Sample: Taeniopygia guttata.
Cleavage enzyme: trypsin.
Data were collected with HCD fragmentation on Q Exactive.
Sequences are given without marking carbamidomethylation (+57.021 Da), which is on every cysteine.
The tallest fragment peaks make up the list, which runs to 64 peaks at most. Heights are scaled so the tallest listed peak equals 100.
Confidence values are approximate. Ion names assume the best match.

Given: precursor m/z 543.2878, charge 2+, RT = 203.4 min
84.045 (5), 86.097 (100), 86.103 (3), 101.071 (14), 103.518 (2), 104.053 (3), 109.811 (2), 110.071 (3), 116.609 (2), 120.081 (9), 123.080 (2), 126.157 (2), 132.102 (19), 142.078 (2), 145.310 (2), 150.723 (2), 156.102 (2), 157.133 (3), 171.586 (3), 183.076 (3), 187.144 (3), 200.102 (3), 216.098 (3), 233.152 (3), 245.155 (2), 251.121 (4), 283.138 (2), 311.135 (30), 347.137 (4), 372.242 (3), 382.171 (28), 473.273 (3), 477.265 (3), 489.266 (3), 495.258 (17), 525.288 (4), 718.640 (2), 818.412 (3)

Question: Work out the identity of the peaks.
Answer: 84.045 (a1) | 86.097 (immonium L/I) | 101.071 (immonium Q) | 104.053 (immonium M) | 132.102 (y1) | 183.076 (b2) | 200.102 (AQ internal) | 216.098 (NT internal) | 283.138 (a3) | 311.135 (b3) | 347.137 (MNT internal) | 382.171 (b4) | 495.258 (b5)

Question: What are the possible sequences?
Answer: (pyro)-QAQALMNTLL 95%

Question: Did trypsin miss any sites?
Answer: No.